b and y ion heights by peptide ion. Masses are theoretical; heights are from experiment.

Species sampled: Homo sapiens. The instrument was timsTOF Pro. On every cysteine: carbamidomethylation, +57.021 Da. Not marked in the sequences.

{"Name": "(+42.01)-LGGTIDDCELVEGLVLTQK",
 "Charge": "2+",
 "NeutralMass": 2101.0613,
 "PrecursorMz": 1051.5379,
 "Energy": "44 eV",
 "ions": [[489.30, 1000, "y_4"], [588.37, 505, "y_5"], [270.14, 433, "b_3"], [599.30, 433, "b_6"], [371.19, 381, "b_4"], [887.52, 371, "y_8"], [484.28, 362, "b_5"], [758.48, 310, "y_7"], [714.33, 276, "b_7"], [376.22, 267, "y_3"], [701.46, 262, "y_6"], [1618.80, 257, "y_14"], [275.17, 252, "y_2"], [1116.49, 205, "b_10"], [1099.67, 176, "y_10"], [986.59, 162, "y_9"], [1228.71, 133, "y_11"], [1003.40, 114, "b_9"], [1503.77, 100, "y_13"], [1215.56, 95, "b_11"], [874.36, 52, "b_8"], [1388.75, 52, "y_12"], [1344.60, 48, "b_12"]]}

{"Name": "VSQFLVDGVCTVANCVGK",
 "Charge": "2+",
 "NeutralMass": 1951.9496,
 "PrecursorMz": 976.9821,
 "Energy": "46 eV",
 "ions": [[648.31, 1000, "y_6"], [575.32, 947, "b_5"], [1279.58, 758, "y_12"], [463.23, 737, "y_4"], [747.38, 642, "y_7"], [1107.53, 621, "y_10"], [945.50, 610, "b_9"], [577.28, 600, "y_5"], [674.39, 600, "b_6"], [1008.46, 526, "y_9"], [1164.55, 516, "y_11"], [462.23, 505, "b_4"], [789.41, 453, "b_7"], [1378.65, 453, "y_13"], [315.17, 347, "b_3"], [846.44, 337, "b_8"], [1638.80, 284, "y_15"], [848.43, 105, "y_8"]]}

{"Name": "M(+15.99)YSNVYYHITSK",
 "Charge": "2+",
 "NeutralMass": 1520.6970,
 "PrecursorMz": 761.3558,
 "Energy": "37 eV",
 "ions": [[311.11, 1000, "b_2"], [611.25, 977, "b_5"], [448.28, 648, "y_4"], [911.46, 591, "y_7"], [398.14, 580, "b_3"], [1211.61, 540, "y_10"], [585.34, 409, "y_5"], [335.19, 369, "y_3"], [512.18, 358, "b_4"], [748.40, 273, "y_6"], [937.38, 261, "b_7"], [1010.53, 210, "y_8"], [1124.57, 188, "y_9"], [774.31, 176, "b_6"], [1074.43, 97, "b_8"]]}

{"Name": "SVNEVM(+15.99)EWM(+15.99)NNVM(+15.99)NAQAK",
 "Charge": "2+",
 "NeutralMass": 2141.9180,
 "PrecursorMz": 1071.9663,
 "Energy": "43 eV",
 "ions": [[676.30, 1000, "b_6"], [430.19, 696, "b_4"], [805.34, 688, "b_7"], [678.32, 632, "y_6"], [1338.59, 496, "y_11"], [891.44, 464, "y_8"], [529.26, 440, "b_5"], [218.15, 416, "y_2"], [417.25, 400, "y_4"], [777.39, 368, "y_7"], [531.29, 344, "y_5"], [1138.45, 336, "b_9"], [346.21, 328, "y_3"], [991.42, 320, "b_8"], [1005.48, 232, "y_9"], [1152.51, 192, "y_10"], [301.15, 80, "b_3"]]}

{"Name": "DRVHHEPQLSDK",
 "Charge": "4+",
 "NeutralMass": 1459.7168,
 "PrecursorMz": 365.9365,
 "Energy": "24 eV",
 "ions": [[508.26, 1000, "b_4"], [323.16, 593, "b_5(2+)"], [436.21, 502, "b_7(2+)"], [387.69, 467, "b_6(2+)"], [349.17, 362, "y_3"], [774.36, 332, "b_6"], [462.26, 241, "y_4"], [262.14, 236, "y_2"], [645.32, 161, "b_5"]]}

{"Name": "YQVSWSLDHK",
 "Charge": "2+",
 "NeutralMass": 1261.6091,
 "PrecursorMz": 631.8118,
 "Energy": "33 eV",
 "ions": [[292.13, 1000, "b_2"], [599.31, 495, "y_5"], [399.20, 393, "y_3"], [284.17, 345, "y_2"], [512.28, 281, "y_4"], [391.20, 238, "b_3"], [785.39, 238, "y_6"], [971.49, 238, "y_8"], [872.43, 228, "y_7"], [1099.55, 180, "y_9"], [478.23, 126, "b_4"], [1116.51, 49, "b_9"]]}

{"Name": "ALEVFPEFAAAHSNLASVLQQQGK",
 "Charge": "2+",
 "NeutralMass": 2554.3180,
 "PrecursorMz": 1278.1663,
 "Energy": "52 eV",
 "ions": [[701.39, 1000, "y_6"], [560.31, 727, "b_5"], [413.24, 693, "b_4"], [314.17, 568, "b_3"], [958.53, 568, "y_9"], [460.25, 557, "y_4"], [887.49, 511, "y_8"], [1075.55, 489, "b_10"], [332.19, 432, "y_3"], [588.31, 295, "y_5"], [1272.69, 295, "y_12"], [933.47, 136, "b_8"], [1004.51, 114, "b_9"]]}

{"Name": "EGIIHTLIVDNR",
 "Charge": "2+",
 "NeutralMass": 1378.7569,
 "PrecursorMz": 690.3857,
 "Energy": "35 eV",
 "ions": [[616.34, 1000, "y_5"], [289.16, 988, "y_2"], [830.47, 988, "y_7"], [967.53, 929, "y_8"], [503.26, 917, "y_4"], [404.19, 810, "y_3"], [300.16, 643, "b_3"], [1080.62, 619, "y_9"], [550.30, 512, "b_5"], [764.43, 512, "b_7"], [651.35, 417, "b_6"], [877.51, 310, "b_8"], [729.43, 286, "y_6"]]}

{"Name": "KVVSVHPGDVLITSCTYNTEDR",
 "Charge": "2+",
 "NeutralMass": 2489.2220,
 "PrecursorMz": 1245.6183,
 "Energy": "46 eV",
 "ions": [[650.40, 1000, "b_6"], [290.15, 766, "y_2"], [513.34, 649, "b_5"], [1571.74, 649, "y_13"], [1246.50, 624, "y_10"], [327.24, 584, "b_3"], [1345.78, 571, "b_13"], [1244.74, 428, "b_12"], [1359.58, 286, "y_11"]]}

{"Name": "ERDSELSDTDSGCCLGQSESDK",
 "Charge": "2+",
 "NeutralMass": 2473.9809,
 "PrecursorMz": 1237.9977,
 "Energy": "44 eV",
 "ions": [[349.17, 1000, "y_3"], [401.18, 968, "b_3"], [1240.49, 793, "y_11"], [478.21, 746, "y_4"], [565.25, 746, "y_5"], [1023.44, 746, "y_9"], [932.40, 730, "b_8"], [1148.47, 683, "b_10"], [750.33, 635, "y_7"], [488.21, 460, "b_4"], [1292.52, 428, "b_12"], [617.25, 381, "b_5"], [693.30, 381, "y_6"]]}

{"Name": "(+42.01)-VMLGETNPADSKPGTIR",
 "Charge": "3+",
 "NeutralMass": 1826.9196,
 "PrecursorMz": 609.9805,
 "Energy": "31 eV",
 "ions": [[693.35, 1000, "y_13(2+)"], [446.27, 939, "y_4"], [721.87, 774, "y_14(2+)"], [873.48, 669, "y_8"], [443.23, 652, "b_4"], [379.73, 600, "y_7(2+)"], [273.13, 548, "b_2"], [673.32, 548, "b_6"], [521.29, 522, "y_10(2+)"], [758.45, 469, "y_7"], [778.41, 469, "y_15(2+)"], [543.32, 443, "y_5"], [386.21, 356, "b_3"], [787.37, 339, "b_7"], [1041.57, 287, "y_10"], [671.42, 226, "y_6"], [572.27, 217, "b_5"], [578.31, 191, "y_11(2+)"]]}